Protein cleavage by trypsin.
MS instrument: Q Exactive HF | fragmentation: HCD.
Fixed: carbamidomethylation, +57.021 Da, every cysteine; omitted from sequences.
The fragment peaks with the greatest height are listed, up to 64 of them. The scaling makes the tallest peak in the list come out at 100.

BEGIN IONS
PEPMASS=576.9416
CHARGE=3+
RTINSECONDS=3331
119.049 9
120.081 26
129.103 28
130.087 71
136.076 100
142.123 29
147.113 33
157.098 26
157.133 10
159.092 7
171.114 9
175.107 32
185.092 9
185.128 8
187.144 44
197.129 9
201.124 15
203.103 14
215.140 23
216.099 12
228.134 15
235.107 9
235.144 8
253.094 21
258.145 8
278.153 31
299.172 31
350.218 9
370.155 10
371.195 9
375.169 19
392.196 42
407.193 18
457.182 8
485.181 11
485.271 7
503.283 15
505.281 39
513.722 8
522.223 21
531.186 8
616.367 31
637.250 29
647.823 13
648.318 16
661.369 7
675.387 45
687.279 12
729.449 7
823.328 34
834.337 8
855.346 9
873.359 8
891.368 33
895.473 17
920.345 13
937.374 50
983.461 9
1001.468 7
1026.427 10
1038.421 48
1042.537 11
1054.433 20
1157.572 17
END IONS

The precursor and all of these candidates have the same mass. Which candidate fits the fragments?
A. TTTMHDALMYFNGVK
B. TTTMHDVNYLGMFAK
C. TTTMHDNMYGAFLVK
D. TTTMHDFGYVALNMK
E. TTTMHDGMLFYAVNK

It's D: TTTMHDFGYVALNMK. The counts of b and y ions that match are 6 for A, 6 for B, 6 for C, 13 for D and 7 for E.

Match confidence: 0.99
Fragment annotation: {"120.081": "imm F", "129.103": "y1-H2O+", "130.087": "y1-NH3+", "136.076": "imm Y", "147.113": "y1+", "157.133": "int(AL-CO)", "171.114": "int(VA)", "175.107": "a2+", "185.092": "b2-H2O+", "185.128": "int(AL)", "203.103": "b2+", "228.134": "int(LN)", "253.094": "int(HD)", "278.153": "y2+", "299.172": "int(ALN)", "370.155": "int(TMH)", "375.169": "y3-NH3+", "392.196": "y3+", "457.182": "int(HDFG)", "485.181": "int(TMHD)", "505.281": "y4+", "647.823": "y11++", "675.387": "y6+", "687.279": "b6+", "873.359": "b8-H2O+", "891.368": "b8+", "895.473": "y8+", "1042.537": "y9+", "1054.433": "b9+", "1157.572": "y10+"}
Probably co-isolated: VLHFGSASDSLIEQVK, 3+, precursor 577.31. Ions: b3+ 350.218, y4+ 503.283, y5+ 616.367, y6+ 729.449, b10+ 1001.468